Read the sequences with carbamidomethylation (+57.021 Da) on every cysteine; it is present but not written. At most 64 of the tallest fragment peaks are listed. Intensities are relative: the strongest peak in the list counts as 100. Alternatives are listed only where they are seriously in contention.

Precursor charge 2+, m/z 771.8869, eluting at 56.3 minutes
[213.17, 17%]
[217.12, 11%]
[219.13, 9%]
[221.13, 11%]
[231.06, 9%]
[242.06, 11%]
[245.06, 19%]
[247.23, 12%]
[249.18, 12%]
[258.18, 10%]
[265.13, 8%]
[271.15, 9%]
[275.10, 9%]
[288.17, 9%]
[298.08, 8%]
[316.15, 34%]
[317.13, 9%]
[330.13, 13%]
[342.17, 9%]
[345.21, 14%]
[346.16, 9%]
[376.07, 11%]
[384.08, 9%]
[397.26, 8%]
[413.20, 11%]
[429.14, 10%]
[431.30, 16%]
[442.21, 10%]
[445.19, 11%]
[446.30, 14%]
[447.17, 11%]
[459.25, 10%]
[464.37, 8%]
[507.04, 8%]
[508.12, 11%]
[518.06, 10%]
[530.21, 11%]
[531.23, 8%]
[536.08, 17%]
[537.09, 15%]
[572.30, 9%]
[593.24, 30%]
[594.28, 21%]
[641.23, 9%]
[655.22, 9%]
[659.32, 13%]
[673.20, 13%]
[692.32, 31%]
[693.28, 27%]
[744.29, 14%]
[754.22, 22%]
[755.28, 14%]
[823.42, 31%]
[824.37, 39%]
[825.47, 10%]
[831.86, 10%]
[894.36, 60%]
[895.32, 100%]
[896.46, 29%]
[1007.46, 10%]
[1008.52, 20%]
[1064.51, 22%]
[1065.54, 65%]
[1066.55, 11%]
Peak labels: 271.15 (y2-NH3), 288.17 (y2), 298.08 (b3-H2O), 316.15 (b3), 345.21 (y3), 429.14 (y4-NH3), 446.30 (y4), 508.12 (a5), 518.06 (b5-H2O), 536.08 (b5), 593.24 (y5), 692.32 (y6), 823.42 (y7), 894.36 (y8), 1007.46 (y9), 1064.51 (y10)
First choice: ADEYGIAMVFTGIR
Assignment confidence: near certain
Modifications: none; Elemental formula: C69H107N17O21S; Monoisotopic mass: 1541.7548 Da; Precursor error: +2.9 ppm; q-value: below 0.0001; From protein: Bifunctional purine biosynthesis protein PurH (purH, P12048); Position in protein: 495-508; Species: Bacillus subtilis

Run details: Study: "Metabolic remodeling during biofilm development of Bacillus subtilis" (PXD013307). Derived from Bacillus subtilis subsp. subtilis NCIB 3610 = ATCC 6051 = DSM 10. The digestion used trypsin. Fragmentation type: HCD. The fragment scans are low resolution (about ±0.5 m/z).